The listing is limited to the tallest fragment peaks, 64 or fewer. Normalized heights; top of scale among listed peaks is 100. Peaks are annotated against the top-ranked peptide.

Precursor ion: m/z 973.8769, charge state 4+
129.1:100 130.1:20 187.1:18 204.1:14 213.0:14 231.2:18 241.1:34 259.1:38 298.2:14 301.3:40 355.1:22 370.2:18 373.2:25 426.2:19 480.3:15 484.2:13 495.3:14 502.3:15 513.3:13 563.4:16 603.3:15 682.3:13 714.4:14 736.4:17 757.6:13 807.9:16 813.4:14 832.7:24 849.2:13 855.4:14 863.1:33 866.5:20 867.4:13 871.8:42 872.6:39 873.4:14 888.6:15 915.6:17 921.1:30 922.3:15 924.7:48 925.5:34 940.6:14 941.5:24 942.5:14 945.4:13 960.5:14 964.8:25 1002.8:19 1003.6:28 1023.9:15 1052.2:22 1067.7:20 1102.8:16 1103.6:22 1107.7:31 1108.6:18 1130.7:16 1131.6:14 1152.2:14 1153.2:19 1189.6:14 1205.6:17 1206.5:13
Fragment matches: none made
Best hit: no confident match
Neutral mass: 3891.478 Da

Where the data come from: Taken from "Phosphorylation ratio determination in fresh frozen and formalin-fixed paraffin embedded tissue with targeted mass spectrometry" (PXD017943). Sample origin: Homo sapiens. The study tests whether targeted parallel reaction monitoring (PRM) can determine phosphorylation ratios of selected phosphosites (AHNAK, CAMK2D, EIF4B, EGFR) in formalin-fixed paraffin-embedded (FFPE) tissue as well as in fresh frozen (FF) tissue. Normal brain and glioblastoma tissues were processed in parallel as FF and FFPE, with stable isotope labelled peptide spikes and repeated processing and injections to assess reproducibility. Sample details: material: fresh frozen brain tissue; clinical group: normal brain. What were the spectra measured on? Orbitrap Fusion Lumos. The fragment scans are low resolution (about ±0.5 m/z).